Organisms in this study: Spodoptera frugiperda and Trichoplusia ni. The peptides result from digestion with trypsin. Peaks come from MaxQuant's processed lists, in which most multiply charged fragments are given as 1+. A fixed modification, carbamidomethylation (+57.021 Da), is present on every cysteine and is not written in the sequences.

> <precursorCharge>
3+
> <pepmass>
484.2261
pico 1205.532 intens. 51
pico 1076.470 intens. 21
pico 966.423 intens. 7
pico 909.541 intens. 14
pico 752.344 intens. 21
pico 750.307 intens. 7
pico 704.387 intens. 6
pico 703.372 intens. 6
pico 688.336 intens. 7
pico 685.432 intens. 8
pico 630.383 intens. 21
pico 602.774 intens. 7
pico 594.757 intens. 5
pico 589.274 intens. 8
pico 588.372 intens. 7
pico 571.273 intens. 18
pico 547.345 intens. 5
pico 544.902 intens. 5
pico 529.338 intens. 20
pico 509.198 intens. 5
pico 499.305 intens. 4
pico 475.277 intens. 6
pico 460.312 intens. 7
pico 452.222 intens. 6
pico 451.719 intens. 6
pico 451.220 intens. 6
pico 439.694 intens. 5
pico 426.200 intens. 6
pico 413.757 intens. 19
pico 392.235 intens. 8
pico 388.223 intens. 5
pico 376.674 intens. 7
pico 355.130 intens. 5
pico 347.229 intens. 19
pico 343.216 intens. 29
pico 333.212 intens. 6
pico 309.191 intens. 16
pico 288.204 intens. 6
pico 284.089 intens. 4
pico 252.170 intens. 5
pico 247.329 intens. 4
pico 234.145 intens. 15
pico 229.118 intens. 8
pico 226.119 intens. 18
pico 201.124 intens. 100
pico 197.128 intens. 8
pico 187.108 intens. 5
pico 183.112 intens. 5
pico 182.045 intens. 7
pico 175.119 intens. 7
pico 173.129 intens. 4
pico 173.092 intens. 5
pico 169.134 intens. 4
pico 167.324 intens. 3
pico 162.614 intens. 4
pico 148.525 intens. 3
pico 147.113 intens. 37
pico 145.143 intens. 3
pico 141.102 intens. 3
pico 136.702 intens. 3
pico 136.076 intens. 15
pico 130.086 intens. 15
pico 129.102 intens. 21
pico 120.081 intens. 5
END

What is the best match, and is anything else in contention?
DLQQDVYHM[Oxidation]ASK, probability 0.99

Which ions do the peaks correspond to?
147.113 y1
234.145 y2
452.222 y4
589.274 y5
752.344 y6
376.674 y6++
426.200 y7++
966.423 y8
229.118 b2
129.102 y1-H2O
130.086 y1-NH3
571.273 y5-H2O
688.336 y6-CH4SO
1076.470 y9-H2O
1205.532 y10-NH3
602.774 y10-H2O++
201.124 a2
136.076 imm Y

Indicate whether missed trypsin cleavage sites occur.
No.